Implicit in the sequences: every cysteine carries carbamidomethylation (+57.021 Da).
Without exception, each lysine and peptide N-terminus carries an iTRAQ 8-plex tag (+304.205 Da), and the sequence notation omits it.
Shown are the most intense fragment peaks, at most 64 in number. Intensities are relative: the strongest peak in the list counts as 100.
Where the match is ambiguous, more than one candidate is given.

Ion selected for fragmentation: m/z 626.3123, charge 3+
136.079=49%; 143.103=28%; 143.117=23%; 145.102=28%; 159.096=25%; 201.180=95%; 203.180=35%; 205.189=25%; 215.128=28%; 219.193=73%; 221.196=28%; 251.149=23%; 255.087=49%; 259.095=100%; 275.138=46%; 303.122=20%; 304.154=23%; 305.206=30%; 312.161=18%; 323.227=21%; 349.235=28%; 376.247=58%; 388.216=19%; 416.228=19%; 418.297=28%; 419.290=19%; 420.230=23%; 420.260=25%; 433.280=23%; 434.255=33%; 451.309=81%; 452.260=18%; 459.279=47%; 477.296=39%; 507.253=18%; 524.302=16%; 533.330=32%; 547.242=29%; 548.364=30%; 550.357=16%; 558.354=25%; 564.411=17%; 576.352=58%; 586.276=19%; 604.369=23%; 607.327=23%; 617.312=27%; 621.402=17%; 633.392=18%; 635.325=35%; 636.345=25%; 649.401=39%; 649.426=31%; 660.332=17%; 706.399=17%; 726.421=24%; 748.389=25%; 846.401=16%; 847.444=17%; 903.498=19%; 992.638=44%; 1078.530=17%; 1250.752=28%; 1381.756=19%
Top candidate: EVALGEQWIQDER (prob. 0.90)
Mass error: -25.7 ppm
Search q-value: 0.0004
Residues the ladder does not order: L4-E6, Q10-R13
What each peak is: b1 = 434.26 | b2 = 533.33 | y4 = 547.24 | b3 = 604.37 | y5 = 660.33 | y6 = 846.40 | b6 = 903.50

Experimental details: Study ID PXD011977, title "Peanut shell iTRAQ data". Sampled organism(s): Arachis hypogaea. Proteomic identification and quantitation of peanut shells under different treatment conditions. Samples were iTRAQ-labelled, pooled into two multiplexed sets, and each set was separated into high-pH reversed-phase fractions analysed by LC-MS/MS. Conditions of this sample: run type: fraction series; material: shell; extract: high-pH reversed-phase peptide fraction; itraq channels: mixed treatment conditions. Protease for the digest: trypsin. Instrument: TripleTOF 5600.